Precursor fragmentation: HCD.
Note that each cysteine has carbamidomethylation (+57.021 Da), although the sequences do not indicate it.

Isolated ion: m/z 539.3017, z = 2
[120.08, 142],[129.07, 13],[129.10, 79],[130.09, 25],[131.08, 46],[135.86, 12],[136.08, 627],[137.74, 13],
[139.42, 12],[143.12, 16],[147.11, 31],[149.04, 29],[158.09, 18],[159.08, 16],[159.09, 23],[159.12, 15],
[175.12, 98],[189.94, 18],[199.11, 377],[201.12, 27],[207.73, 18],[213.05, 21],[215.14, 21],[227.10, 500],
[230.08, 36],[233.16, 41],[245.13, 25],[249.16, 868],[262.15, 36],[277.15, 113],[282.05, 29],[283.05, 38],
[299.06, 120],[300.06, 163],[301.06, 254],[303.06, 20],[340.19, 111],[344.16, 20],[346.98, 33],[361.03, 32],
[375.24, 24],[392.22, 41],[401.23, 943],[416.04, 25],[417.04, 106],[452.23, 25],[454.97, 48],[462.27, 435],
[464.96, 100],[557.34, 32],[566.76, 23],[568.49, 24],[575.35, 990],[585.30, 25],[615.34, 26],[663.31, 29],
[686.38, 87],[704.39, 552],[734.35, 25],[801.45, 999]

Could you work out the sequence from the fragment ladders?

In neutral form, the 2+ precursor at m/z 539.3017 has a mass of 1076.589 Da.

From a start of water plus a proton (19.018), the y ions read from the C-terminal end:
y1 175.12: +156.10 = R
y2 262.15: +87.03 = S
y3 375.24: +113.09 = L/I
y4 462.27: +87.03 = S
y5 575.35: +113.08 = L/I
y6 704.39: +129.04 = E
y7 801.45: +97.06 = P
What remains between the final y ion and the whole peptide (MH+)? 276.15 = a gap that could be L/I + Y

Together the steps give [276.15 Da]PELSLSR, with each open stretch written as its mass. Read L as L or I.

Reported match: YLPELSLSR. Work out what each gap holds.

276.15 = YL (calculated 276.147)
Peptide mass: 1076.587 Da (calculated).

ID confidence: 0.99
Ions assigned: immonium Y (136.08) | y1-NH3 (158.09) | y1 (175.12) | int. PE-CO (199.11) | int. LS (201.12) | int. PE (227.10) | y2-NH3 (245.13) | a2 (249.16) | y2 (262.15) | b2 (277.15) | int. LPE (340.19) | y3 (375.24) | y7-H2O²⁺ (392.22) | y7²⁺ (401.23) | y4 (462.27) | y5-H2O (557.34) | y5 (575.35) | y6-H2O (686.38) | y6 (704.39) | y7 (801.45)